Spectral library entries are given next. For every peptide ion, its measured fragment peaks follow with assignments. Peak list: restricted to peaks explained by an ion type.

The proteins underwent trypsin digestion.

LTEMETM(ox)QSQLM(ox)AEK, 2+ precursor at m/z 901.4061
1801.805:1.00 "precursor"
735.372:0.16 "y6"
892.905:0.11 "precursor-NH3^2"
950.456:0.08 "y8"
347.192:0.07 "y3"
729.828:0.06 "y12^2"
276.160:0.06 "y2"
852.350:0.05 "b7"
664.303:0.05 "y11^2"
326.171:0.04 "b3-H2O"
607.315:0.04 "y5"
844.868:0.03 "y14^2"
1097.513:0.03 "y9"
259.126:0.03 "y2-NH3"
604.265:0.03 "b5"
785.827:0.03 "y13-NH3^2"
1181.535:0.03 "y10-NH3"
705.310:0.02 "b6"
1458.643:0.02 "y12"
586.255:0.02 "b5-H2O"
475.223:0.02 "b4"
Estimated probability: 99%

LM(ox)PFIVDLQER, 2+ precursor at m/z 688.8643
1116.597:1.00 "y9"
759.397:0.76 "y6"
872.475:0.71 "y7"
660.326:0.36 "y5"
1019.545:0.29 "y8"
656.859:0.21 "precursor-CH4SO^2"
545.297:0.09 "y4"
Estimated probability: 99%

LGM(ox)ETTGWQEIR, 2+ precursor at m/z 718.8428
990.483:1.00 "y8"
1436.675:0.77 "precursor"
889.446:0.62 "y7"
1119.552:0.49 "y9"
545.304:0.42 "y4"
631.271:0.39 "b6-H2O"
318.147:0.35 "b3"
788.403:0.30 "y6"
633.788:0.30 "y10^2"
1020.443:0.29 "b9"
871.436:0.29 "y7-H2O"
662.306:0.25 "y11^2"
288.198:0.19 "y2"
417.242:0.16 "y3"
706.301:0.13 "b7"
649.284:0.13 "b6"
731.369:0.13 "y5"
892.373:0.07 "b8"
Estimated probability: 99%